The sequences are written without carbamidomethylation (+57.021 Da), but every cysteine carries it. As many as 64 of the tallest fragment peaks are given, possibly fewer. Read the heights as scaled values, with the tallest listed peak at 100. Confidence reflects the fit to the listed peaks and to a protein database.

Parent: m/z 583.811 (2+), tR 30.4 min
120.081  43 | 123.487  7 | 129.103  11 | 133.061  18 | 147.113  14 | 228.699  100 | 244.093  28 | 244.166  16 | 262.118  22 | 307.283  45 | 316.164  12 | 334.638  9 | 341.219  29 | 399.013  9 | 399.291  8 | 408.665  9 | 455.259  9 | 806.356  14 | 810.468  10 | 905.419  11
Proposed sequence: DQLQQVNPPK
ID confidence: secure, 99%
Modifications: none | Elemental formula: C50H83N15O17 | Calculated mass: 1165.6091 Da | Share of listed intensity explained: 25% | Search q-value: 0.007 | Measured neutral mass: 1165.607 Da
Ion assignments:
341.219,y3
244.093,b2
244.166,y2
147.113,y1
129.103,y1-H2O
455.259,y4

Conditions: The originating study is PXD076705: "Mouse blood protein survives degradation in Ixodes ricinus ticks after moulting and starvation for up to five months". Material from Ixodes ricinus was analysed. Conditions of this sample: material: whole tick protein extract (pooled ticks). Proteins were proteolysed with trypsin. Acquisition details: instrument Q Exactive HF, fragmentation HCD.